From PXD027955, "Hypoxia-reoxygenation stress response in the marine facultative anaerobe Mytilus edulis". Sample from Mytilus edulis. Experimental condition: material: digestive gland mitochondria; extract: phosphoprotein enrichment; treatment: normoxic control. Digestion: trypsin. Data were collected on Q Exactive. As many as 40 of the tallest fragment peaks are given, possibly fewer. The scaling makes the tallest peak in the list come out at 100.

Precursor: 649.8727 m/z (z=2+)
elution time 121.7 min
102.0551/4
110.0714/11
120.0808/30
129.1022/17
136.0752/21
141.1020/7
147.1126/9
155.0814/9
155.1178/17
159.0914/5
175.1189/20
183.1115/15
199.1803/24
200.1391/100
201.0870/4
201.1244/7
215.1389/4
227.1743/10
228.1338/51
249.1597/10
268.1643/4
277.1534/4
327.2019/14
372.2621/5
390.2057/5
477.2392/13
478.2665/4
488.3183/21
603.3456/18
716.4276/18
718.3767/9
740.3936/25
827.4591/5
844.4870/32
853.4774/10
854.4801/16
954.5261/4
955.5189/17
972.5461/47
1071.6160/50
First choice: NIVQQLDSILR
ID confidence: secure
Alternatives: none
Theoretical neutral mass: 1297.7354 Da; Precursor mass error: -3.5 ppm; From protein: PIK3CA_B_D (MEDL_61433, A0A8S3V4B9); Measured neutral mass: 1297.731 Da; Order not shown by the fragments: N1-I2, S8-L10
Explained peaks:
102.0551/4 unassigned
110.0714/11 unassigned
120.0808/30 unassigned
129.1022/17 unassigned
136.0752/21 unassigned
141.1020/7 unassigned
147.1126/9 unassigned
155.0814/9 unassigned
155.1178/17 unassigned
159.0914/5 unassigned
175.1189/20 y1
183.1115/15 int(SI-H2O)
199.1803/24 int(IL-CO)
200.1391/100 a2
201.0870/4 unassigned
201.1244/7 int(SI)
215.1389/4 unassigned
227.1743/10 int(IL)
228.1338/51 b2
249.1597/10 unassigned
268.1643/4 unassigned
277.1534/4 unassigned
327.2019/14 b3
372.2621/5 unassigned
390.2057/5 unassigned
477.2392/13 unassigned
478.2665/4 y8-NH3^2+
488.3183/21 y4
603.3456/18 y5
716.4276/18 y6
718.3767/9 unassigned
740.3936/25 unassigned
827.4591/5 y7-NH3
844.4870/32 y7
853.4774/10 unassigned
854.4801/16 unassigned
954.5261/4 y8-H2O
955.5189/17 y8-NH3
972.5461/47 y8
1071.6160/50 y9